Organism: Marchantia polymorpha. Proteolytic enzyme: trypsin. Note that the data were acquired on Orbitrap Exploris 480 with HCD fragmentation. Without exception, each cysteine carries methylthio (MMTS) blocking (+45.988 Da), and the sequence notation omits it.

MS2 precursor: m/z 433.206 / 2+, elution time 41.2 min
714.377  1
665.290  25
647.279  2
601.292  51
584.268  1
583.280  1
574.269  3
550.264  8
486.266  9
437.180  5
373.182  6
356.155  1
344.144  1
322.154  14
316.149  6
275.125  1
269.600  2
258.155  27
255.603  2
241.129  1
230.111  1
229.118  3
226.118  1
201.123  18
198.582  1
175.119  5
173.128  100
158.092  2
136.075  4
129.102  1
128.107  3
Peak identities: [(175.119, "y_1 +R"), (322.154, "y_2 +M(ox)"), (437.180, "y_3 +D"), (550.264, "y_4 +I"), (665.290, "y_5 +D"), (201.123, "b_2 +SL"), (316.149, "b_3 +D"), (158.092, "y_1-NH3"), (258.155, "y_2-CH4SO"), (373.182, "y_3-CH4SO"), (486.266, "y_4-CH4SO"), (601.292, "y_5-CH4SO"), (647.279, "y_5-H2O"), (714.377, "y_6-CH4SO"), (173.128, "a_2"), (229.118, "internal-LD"), (344.144, "internal-DID")]
Possible peptides: {"SLDIDM(ox)R": 0.99}
Modifications: oxidation on M6; Share of listed intensity explained: 92%; Source protein: Uncharacterized protein (AXG93_2381s1380, A0A176VQ56); Position in protein: 270-276; Order taken from the database: S1-L2